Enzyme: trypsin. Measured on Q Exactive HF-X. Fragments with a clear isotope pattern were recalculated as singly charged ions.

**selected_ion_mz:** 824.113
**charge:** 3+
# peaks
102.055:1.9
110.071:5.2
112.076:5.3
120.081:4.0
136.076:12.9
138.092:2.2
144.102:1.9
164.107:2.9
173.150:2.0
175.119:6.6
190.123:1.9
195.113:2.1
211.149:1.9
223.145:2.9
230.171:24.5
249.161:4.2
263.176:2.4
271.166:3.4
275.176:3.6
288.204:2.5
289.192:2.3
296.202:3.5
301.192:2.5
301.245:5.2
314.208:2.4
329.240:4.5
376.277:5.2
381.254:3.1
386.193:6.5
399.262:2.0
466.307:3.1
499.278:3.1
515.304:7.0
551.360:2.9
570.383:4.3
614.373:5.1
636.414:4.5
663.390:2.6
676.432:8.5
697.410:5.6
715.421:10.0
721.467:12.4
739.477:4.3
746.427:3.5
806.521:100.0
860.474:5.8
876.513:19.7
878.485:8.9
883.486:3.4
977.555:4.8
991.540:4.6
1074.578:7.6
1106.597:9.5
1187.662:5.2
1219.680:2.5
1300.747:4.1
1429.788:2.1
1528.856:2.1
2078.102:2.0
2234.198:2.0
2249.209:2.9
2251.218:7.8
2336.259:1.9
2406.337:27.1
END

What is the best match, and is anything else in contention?
(tmt)-VGEVTYVELLM(ox)DAEGK(tmt)SR, almost certain, 99%

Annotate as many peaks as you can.
102.055 (imm E); 136.076 (imm Y); 175.119 (y1+); 230.171 (tag ion); 301.245 (a1+); 329.240 (b1+); 515.304 (b3+); 614.373 (b4+); 676.432 (y4+); 697.410 (b5-H2O+); 715.421 (b5+); 860.474 (b6-H2O+); 876.513 (y6+); 878.485 (b6+); 977.555 (b7+); 991.540 (y7+); 1074.578 (y8-CH4SO+); 1106.597 (b8+); 1187.662 (y9-CH4SO+); 1219.680 (b9+); 1300.747 (y10-CH4SO+); 1429.788 (y11-CH4SO+); 1528.856 (y12-CH4SO+); 2078.102 (y17-CH4SO+)

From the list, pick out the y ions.
y1, y4, y6 and y7.

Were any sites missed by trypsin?
Uncut after K16; total 1.

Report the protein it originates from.
Heterogeneous nuclear ribonucleoprotein M (HNRNPM, P52272), residues 95 to 112.